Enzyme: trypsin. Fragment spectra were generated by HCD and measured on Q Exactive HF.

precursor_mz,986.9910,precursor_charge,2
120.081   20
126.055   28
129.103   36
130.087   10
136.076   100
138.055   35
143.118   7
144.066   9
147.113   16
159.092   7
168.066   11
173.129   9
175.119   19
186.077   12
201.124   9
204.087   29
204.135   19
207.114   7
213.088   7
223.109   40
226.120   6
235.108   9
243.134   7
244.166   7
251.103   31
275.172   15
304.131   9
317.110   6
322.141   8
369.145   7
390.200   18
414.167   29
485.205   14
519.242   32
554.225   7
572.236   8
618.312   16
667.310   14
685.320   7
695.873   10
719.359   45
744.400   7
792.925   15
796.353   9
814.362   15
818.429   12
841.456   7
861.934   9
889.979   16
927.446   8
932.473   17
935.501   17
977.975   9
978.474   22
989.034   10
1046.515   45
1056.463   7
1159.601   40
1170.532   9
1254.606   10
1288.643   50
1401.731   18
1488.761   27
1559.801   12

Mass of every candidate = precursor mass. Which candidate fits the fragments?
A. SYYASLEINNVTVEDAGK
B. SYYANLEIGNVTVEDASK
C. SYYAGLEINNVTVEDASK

A, i.e. SYYASLEINNVTVEDAGK. The number of matched b and y ions is 24 for A, 7 for B and 7 for C.

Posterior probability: 0.99
Marked peaks: y1 (147.113), y2 (204.135), y3 (275.172), y4 (390.200), y5 (519.242), y6 (618.312), y7 (719.359), y8 (818.429), y9 (932.473), y10 (1046.515), y11 (1159.601), y12 (1288.643), y13 (1401.731), y14 (1488.761), y15 (1559.801), y16++ (861.934), b2 (251.103), b3 (414.167), b4 (485.205), b5 (572.236), b6 (685.320), b7 (814.362), b8 (927.446), b11 (1254.606), y1-H2O (129.103), y1-NH3 (130.087), b5-H2O (554.225), b6-H2O (667.310), b7-H2O (796.353), a2 (223.109), prec-H2O++ (977.975), prec-NH3++ (978.474), internal SL-CO (173.129), internal SL (201.124), internal YA-CO (207.114), internal YA (235.108), internal LE (243.134), internal YAS-H2O (304.131), internal YAS (322.141), Y immonium (136.076)